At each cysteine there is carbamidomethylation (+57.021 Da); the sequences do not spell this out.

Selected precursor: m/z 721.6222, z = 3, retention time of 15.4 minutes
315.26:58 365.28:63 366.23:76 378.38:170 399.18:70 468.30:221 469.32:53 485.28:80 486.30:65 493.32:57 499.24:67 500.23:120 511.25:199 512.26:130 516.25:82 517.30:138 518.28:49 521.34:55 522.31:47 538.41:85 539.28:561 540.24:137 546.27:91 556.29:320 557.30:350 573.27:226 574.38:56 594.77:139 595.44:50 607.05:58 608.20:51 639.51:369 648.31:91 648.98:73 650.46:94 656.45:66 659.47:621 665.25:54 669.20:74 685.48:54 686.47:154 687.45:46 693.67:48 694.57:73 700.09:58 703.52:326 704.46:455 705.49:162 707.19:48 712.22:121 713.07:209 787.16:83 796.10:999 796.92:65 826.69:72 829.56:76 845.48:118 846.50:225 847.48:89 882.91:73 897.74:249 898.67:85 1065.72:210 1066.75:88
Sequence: DDENVCIECNCNQIGSVH - 0.90
Formula: C83H131N27O35S3; Precursor error: -0.7 ppm; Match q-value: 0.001; Source protein: Netrin-G2 (NTNG2, Q96CW9); Position in protein: 401-418; Stretches of unproven order: D1-N4, C6-I7, C9-I14, G15-H18
Annotated peaks:
- y4, 399.18
- b5-NH3, 556.29
- b5, 573.27
- b5+i, 574.38
- y10^2, 594.77
- y11-H2O^2, 650.46
- y11^2, 659.47
- y13^2, 796.10
- y14^2, 845.48
- b7, 846.50
- b7+i, 847.48
- b14^2, 882.91

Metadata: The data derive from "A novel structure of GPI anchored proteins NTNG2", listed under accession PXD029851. Organism: Homo sapiens. Experimental condition: strain: Expi293F; material: purified protein from PI-PLC-released cell supernatant; genotype: transient expression of HA-NTNG2; extract: HA affinity purification, in-gel chymotrypsin digest. The peptides come from proteins digested with chymotrypsin. MS used: LTQ Orbitrap Velos. Low-resolution MS/MS; allow 0.5 m/z on fragment masses.